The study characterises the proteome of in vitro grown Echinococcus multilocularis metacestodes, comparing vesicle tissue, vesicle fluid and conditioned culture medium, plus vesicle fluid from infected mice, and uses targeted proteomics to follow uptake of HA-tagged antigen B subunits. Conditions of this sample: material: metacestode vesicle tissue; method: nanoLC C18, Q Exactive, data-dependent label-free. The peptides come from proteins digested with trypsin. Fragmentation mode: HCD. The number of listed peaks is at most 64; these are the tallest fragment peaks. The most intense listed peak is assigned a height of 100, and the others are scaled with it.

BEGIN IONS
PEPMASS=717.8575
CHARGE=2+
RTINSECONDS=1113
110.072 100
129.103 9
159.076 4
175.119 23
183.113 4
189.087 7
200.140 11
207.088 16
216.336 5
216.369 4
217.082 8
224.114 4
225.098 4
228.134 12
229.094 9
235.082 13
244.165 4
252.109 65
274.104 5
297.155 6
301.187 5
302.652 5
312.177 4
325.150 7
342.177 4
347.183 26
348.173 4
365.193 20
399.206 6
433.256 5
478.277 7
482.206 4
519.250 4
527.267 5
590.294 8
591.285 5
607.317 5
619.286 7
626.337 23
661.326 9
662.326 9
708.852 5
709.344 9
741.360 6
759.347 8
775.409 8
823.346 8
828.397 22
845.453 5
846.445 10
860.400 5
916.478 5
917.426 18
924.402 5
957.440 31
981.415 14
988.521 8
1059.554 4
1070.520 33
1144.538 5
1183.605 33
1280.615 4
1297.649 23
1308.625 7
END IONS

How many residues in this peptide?
Residues: 12.

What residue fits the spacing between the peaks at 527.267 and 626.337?
That is a gap of 99.070, so it matches valine (V) (residue mass 99.068).

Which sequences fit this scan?
HNLLESDVQSHR (0.99)

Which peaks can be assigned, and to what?
175.119 is y1 | 312.177 is y2 | 399.206 is y3 | 527.267 is y4 | 626.337 is y5 | 741.360 is y6 | 828.397 is y7 | 957.440 is y8 | 1070.520 is y9 | 1183.605 is y10 | 1297.649 is y11 | 252.109 is b2 | 365.193 is b3 | 478.277 is b4 | 607.317 is b5 | 1280.615 is y11-NH3 | 235.082 is b2-NH3 | 347.183 is b3-H2O | 590.294 is b5-NH3 | 224.114 is a2 | 708.852 is parent-H2O++ | 709.344 is parent-NH3++ | 189.087 is ES-CO internal | 200.140 is NL-CO internal | 207.088 is SH-H2O internal | 217.082 is ES internal | 225.098 is SH internal | 228.134 is NL internal | 110.072 is immonium H